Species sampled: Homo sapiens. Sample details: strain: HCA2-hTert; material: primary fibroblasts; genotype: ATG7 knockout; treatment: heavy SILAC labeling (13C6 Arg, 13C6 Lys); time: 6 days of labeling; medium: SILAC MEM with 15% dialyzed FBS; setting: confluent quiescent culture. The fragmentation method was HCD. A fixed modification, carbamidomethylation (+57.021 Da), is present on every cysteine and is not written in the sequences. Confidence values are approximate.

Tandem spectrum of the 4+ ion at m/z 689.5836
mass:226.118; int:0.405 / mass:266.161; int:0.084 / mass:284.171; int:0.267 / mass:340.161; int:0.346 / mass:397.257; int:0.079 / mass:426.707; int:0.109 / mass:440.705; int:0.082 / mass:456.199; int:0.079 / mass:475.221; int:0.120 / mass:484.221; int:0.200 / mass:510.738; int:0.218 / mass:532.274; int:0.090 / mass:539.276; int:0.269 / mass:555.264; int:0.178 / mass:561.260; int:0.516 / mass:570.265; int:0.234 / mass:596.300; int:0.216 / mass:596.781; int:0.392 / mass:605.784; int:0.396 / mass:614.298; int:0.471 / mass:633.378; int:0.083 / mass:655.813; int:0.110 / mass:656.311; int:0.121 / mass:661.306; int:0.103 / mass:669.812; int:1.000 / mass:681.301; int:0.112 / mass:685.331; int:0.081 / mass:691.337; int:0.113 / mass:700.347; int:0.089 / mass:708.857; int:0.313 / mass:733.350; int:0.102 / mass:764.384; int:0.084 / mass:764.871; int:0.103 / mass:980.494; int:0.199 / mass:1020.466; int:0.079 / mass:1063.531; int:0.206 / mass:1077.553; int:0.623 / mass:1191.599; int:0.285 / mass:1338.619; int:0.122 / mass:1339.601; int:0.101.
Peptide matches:
1. GNFHVSTHSATAQPQNPDMTHVIHK as its M+1 isotope: 90%
Modifications: none | Formula: C118H180N38O37S | Theoretical neutral mass: 2753.3092 Da | Bonds covered: 13 of 24 | From protein: Endoplasmic reticulum-Golgi intermediate compartment protein 1 (ERGIC1, Q969X5) | Position in protein: 128-152
Annotated peaks:
226.118 → int(QP)
266.161 → y2-H2O
284.171 → y2
340.161 → int(PQN)
397.257 → y3
440.705 → b8++
456.199 → b4
475.221 → b9-H2O++
484.221 → b9++
510.738 → b10-H2O++
539.276 → y9++
555.264 → b5
561.260 → b11-H2O++
570.265 → b11++
596.300 → y10++
596.781 → b12-H2O++
605.784 → b12++
633.378 → y5
661.306 → b13-NH3++
669.812 → b13++
681.301 → int(PDMTHV)
700.347 → y12-NH3++
708.857 → y12++
980.494 → y8
1020.466 → b10-H2O
1077.553 → y9
1191.599 → y10
1338.619 → b13